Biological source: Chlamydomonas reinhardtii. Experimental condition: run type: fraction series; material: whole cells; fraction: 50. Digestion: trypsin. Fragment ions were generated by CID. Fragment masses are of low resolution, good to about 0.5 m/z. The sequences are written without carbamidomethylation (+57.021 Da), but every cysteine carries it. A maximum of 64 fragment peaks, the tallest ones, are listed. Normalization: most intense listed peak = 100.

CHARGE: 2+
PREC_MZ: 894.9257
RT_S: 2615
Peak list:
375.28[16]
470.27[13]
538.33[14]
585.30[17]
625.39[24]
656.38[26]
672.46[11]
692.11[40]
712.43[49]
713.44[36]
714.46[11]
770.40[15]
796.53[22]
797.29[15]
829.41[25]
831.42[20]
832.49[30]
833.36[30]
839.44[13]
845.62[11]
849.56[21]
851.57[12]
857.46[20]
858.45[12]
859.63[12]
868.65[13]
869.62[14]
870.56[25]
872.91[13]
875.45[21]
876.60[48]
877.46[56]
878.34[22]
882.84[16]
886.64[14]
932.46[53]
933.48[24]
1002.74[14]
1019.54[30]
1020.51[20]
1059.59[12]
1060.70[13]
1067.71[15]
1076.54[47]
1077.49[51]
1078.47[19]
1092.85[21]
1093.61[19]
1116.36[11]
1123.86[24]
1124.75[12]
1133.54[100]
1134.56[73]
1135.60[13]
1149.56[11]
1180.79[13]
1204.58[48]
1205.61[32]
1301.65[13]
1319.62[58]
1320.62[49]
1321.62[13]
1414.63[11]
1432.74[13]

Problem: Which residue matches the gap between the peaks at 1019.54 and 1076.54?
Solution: The observed gap, 57.00, agrees with the residue mass of glycine (G), 57.02.

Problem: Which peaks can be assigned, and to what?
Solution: 375.28 -> y3; 470.27 -> b5; 538.33 -> y4; 585.30 -> b6; 625.39 -> y5; 656.38 -> b7; 712.43 -> y6; 770.40 -> b9; 829.41 -> a10; 839.44 -> b10-H2O; 845.62 -> y17 2+; 857.46 -> b10; 875.45 -> y7; 932.46 -> y8; 933.48 -> y8 iso1; 1019.54 -> y9; 1020.51 -> y9 iso1; 1059.59 -> b12-H2O or y10-NH3; 1076.54 -> y10; 1077.49 -> b12; 1078.47 -> b12 iso1; 1133.54 -> y11; 1134.56 -> y11 iso1; 1204.58 -> y12; 1205.61 -> y12 iso1; 1301.65 -> y13-H2O; 1319.62 -> y13; 1320.62 -> y13 iso1; 1414.63 -> b15; 1432.74 -> y14

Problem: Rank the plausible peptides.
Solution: VADALDAGGSGYSSYSLR
Confidence in the match: firm
Competing matches: none